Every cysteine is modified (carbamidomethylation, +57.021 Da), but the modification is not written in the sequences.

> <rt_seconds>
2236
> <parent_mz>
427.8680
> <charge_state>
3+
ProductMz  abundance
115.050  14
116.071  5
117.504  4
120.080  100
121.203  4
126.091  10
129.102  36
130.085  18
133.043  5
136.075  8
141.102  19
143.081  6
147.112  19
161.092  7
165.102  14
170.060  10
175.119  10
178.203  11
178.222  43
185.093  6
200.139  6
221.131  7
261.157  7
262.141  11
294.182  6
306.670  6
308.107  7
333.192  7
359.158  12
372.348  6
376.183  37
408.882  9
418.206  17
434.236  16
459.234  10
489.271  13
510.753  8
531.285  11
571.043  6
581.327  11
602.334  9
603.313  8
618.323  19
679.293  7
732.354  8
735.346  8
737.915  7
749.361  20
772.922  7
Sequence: FCK(+114.04)ENINDK
Chance of being right: 0.99
PTMs: a diglycine remnant of ubiquitin on K3 | Chemical formula: C53H84N16O19S | Monoisotopic mass: 1280.5819 Da | Bonds covered: 7 of 8 | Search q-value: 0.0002 | Species: Homo sapiens | Precursor neutral mass: 1280.582 Da | Residues the ladder does not order: F1-C2
What each peak is:
m/z 147.112: y1
m/z 262.141: y2
m/z 376.183: y3
m/z 489.271: y4
m/z 603.313: y5
m/z 732.354: y6
m/z 308.107: b2
m/z 679.293: b4
m/z 129.102: y1-H2O
m/z 130.085: y1-NH3
m/z 359.158: y3-NH3
m/z 120.080: imm. F
m/z 133.043: imm. C(cam)

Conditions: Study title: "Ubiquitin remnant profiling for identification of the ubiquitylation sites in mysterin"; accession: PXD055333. Species of origin: Homo sapiens. Experimental condition: strain: HEK293T; material: cells; genotype: mysterin RING finger and ATPase mutant (H4014N/K2426A/K2775A) overexpression; extract: K-ε-GG ubiquitin remnant peptide enrichment. The protein sample was treated with trypsin for digestion. Instrument = Orbitrap Fusion Lumos; fragmentation = HCD.